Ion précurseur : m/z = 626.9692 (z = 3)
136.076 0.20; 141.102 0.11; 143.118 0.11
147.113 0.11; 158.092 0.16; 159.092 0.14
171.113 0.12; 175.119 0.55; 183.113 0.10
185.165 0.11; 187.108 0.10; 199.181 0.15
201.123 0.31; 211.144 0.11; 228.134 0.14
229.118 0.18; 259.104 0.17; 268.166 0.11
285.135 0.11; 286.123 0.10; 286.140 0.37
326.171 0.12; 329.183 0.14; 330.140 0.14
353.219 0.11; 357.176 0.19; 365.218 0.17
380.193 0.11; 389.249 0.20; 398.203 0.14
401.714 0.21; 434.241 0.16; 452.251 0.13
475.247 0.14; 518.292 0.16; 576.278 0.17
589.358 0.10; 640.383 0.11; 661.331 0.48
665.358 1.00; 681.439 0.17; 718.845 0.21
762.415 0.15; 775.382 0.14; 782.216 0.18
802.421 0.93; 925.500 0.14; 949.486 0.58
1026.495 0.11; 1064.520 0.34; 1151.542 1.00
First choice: GSNALDGLSDFHFETIR (prob. 99%)
PTMs: none
Error: -2.7 ppm
Explained intensity: 70%
Cleavages seen: 12 of 16
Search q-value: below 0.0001
Protein: Cytokinin-O-glucosyltransferase 2 (KK1_031031, A0A151RXR4)
Position in protein: 56-72
Precursor neutral mass: 1877.886 Da
Order not shown by the fragments: G1-N3, G7-L8, T15-I16
Peak labels:
175.119	y1
389.249	y3
518.292	y4
665.358	y5
802.421	y6
401.714	y6 2+
949.486	y7
475.247	y7 2+
1064.520	y8
1151.542	y9
576.278	y9 2+
661.331	y11 2+
718.845	y12 2+
775.382	y13 2+
259.104	b3
330.140	b4
158.092	y1-NH3
143.118	int(GL-CO)
171.113	int(GL)
183.113	int(LS-H2O)
201.123	int(LS)
229.118	int(LD)
285.135	int(FH)
286.140	int(LDG)
357.176	int(ALDG)

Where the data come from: Sample source (organism): Cajanus cajan. Experimental condition: material: leaf. The sample was digested using trypsin. For these measurements the instrument was Q Exactive HF.